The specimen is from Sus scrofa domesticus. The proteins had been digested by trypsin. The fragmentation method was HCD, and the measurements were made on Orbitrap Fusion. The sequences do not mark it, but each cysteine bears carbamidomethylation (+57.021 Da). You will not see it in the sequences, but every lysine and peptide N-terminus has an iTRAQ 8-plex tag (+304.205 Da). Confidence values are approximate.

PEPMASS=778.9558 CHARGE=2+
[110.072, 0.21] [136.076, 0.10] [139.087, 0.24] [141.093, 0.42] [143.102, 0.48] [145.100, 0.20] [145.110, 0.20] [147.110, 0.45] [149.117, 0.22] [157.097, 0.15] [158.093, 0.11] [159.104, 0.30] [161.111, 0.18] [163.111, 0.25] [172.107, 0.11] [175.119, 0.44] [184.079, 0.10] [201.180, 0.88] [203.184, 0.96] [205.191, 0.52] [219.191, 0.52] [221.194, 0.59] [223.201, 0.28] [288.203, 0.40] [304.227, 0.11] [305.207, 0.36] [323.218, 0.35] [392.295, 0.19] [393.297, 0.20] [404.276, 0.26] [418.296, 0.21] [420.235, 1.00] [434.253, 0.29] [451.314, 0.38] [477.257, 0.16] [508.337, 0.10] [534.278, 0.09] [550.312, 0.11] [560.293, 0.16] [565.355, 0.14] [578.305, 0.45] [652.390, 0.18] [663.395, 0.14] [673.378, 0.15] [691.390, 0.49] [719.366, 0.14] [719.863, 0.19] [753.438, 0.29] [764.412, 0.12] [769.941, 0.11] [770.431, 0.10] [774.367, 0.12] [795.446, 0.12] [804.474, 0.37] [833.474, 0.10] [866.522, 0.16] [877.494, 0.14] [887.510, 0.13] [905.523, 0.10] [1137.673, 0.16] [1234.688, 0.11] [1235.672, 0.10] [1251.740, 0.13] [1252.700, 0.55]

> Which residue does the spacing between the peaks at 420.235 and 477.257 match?
It works out to 57.022, which fits glycine (G) (residue mass 57.021).

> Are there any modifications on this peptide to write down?
No, none to report.

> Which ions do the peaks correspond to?
y1 +K (451.314), y2 +G (508.337), y3 +G (565.355), y4 +S (652.390), y5 +T (753.438), y6 +L (866.522), y9 +GTL (1137.673), b1 +D (420.235), b2 +G (477.257), b3 +T (578.305), b4 +L (691.390), b5 +L (804.474), b6 +T (905.523), b3-H2O (560.293), b4-H2O (673.378), b6-H2O (887.510), a3 (550.312), a4 (663.395)

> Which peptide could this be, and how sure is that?
1) DGTLLTSGGK | 99%

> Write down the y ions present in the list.
y1, y2, y3, y4, y5, y6 and y9.

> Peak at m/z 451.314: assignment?
m/z 451.314 is due to y1, that is, the last residue (K), charge 1+.

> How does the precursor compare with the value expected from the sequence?
-3.9 ppm, based on a calculated m/z of 778.9588.